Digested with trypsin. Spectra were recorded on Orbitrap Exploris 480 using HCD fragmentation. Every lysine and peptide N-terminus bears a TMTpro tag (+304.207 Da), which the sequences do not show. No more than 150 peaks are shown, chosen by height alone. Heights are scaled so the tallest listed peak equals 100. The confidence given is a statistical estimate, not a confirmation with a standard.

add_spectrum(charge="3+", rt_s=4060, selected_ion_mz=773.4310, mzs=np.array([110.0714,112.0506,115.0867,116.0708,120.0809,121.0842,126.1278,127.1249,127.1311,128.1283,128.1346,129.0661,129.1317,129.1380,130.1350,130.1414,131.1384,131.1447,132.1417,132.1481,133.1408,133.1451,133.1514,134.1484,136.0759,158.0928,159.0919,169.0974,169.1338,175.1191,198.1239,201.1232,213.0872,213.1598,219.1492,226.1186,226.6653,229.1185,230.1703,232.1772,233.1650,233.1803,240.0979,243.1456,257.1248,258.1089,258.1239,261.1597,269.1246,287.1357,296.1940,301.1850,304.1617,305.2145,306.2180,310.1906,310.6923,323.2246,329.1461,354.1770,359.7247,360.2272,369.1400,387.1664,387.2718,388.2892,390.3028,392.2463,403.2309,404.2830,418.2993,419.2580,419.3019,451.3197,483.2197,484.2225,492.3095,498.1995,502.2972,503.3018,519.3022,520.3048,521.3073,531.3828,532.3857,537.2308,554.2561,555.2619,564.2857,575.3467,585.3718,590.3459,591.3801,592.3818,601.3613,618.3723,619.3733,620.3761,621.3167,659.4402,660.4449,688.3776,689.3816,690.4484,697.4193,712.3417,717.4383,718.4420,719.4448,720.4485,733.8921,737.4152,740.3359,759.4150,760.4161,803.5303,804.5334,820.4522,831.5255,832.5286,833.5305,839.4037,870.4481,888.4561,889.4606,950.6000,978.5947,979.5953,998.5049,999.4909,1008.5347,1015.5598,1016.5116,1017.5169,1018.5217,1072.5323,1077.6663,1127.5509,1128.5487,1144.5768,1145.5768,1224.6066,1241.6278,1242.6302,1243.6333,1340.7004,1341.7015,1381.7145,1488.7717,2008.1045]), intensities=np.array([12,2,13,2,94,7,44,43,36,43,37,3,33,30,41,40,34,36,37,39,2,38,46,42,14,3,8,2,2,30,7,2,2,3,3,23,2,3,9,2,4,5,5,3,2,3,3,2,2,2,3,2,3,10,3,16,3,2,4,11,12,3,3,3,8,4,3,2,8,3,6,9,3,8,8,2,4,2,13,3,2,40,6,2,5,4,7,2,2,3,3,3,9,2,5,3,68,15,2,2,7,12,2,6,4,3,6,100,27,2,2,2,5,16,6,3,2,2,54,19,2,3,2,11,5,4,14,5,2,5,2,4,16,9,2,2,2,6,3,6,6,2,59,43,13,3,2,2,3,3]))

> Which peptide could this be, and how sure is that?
{"NTVVLFVPQQEAWVVER": "confident"}

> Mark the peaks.
175.12 = y1, 304.16 = y2, 403.23 = y3, 502.30 = y4, 688.38 = y5, 759.42 = y6, 888.46 = y7, 1016.51 = y8, 1144.58 = y9, 1241.63 = y10, 621.32 = y10(2+), 1340.70 = y11, 419.26 = b1, 520.30 = b2, 619.37 = b3, 718.44 = b4, 831.53 = b5, 978.59 = b6, 1077.67 = b7, 158.09 = y1-NH3, 287.14 = y2-NH3, 870.45 = y7-H2O, 998.50 = y8-H2O, 999.49 = y8-NH3, 1127.55 = y9-NH3, 1224.61 = y10-NH3, 601.36 = b3-H2O, 492.31 = a2, 591.38 = a3, 690.45 = a4, 803.53 = a5, 950.60 = a6, 198.12 = int. PQ-CO, 201.12 = int. TV, 213.16 = int. VL, 226.12 = int. PQ, 229.12 = int. VE, 233.17 = int. LF-CO, 240.10 = int. QE-H2O, 257.12 = int. QQ, 258.11 = int. QE, 258.12 = int. AW, 261.16 = int. LF, 329.15 = int. QEA, 354.18 = int. PQQ, 360.23 = int. VLF, 387.17 = int. EAW, 483.22 = int. PQQE, 554.26 = int. PQQEA, 740.34 = int. PQQEAW, 120.08 = imm(F), 159.09 = imm(W), 305.21 = whole tag, 126.13 = reporter ion, 127.12 = reporter ion, 127.13 = reporter ion, 128.13 = reporter ion, 128.13 = reporter ion, 129.13 = reporter ion, 129.14 = reporter ion, 130.14 = reporter ion, 130.14 = reporter ion, 131.14 = reporter ion, 131.14 = reporter ion, 132.14 = reporter ion, 132.15 = reporter ion, 133.14 = reporter ion, 133.15 = reporter ion, 133.15 = reporter ion, 134.15 = reporter ion, 121.08 = imm(F)+i, 306.22 = whole tag+i, 484.22 = int. PQQE+i, 503.30 = y4+i, 521.31 = b2+i, 555.26 = int. PQQEA+i, 592.38 = a3+i, 620.38 = b3+i, 689.38 = y5+i, 719.44 = b4+i, 720.45 = b4+2i, 760.42 = y6+i, 804.53 = a5+i, 832.53 = b5+i, 833.53 = b5+2i, 889.46 = y7+i, 979.60 = b6+i, 1017.52 = y8+i, 1018.52 = y8+2i, 1128.55 = y9-NH3+i, 1145.58 = y9+i, 1242.63 = y10+i, 1243.63 = y10+2i, 1341.70 = y11+i

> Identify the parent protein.
Stomatin-like protein 2, mitochondrial (STOML2, Q9UJZ1), residues 35 to 51.

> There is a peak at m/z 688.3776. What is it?
Ion y5 is the peak at m/z 688.3776: the last 5 residues (WVVER), charge 1+.